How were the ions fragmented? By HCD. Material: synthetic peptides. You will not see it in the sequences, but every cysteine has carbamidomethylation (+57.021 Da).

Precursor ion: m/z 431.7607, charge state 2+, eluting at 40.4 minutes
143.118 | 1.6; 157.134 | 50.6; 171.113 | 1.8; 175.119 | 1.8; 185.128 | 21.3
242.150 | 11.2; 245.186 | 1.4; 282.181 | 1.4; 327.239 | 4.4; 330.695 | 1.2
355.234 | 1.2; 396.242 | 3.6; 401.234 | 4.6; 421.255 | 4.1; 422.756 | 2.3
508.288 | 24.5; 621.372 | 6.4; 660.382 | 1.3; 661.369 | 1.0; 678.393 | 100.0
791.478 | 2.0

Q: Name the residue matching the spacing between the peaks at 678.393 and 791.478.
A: Measured gap 113.085 versus residue mass 113.084: a match to leucine or isoleucine (L/I).

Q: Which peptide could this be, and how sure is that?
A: ALGLSFVR - almost certain

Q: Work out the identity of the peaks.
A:
- y_6, 678.393
- a_2, 157.134
- y_4, 508.288
- b_2, 185.128
- b_3, 242.150
- y_5, 621.372
- a_4, 327.239
- y_3, 421.255
- y_7++, 396.242
- p-H2O++, 422.756
- y_7, 791.478
- int(LG), 171.113
- y_1, 175.119
- int(LG-CO), 143.118
- y_6-H2O, 660.382
- y_6-H2O++, 330.695
- b_4, 355.234
- y_6-NH3, 661.369

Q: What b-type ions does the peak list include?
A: b2, b3 and b4.

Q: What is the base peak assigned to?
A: The peak at m/z 678.393 belongs to y_6, i.e. the last 6 residues (GLSFVR), charge 1+.

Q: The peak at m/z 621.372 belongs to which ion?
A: The m/z 621.372 peak is y_5, meaning the last 5 residues (LSFVR), charge 1+.

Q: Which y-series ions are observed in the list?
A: y1, y3, y4, y5, y6 and y7.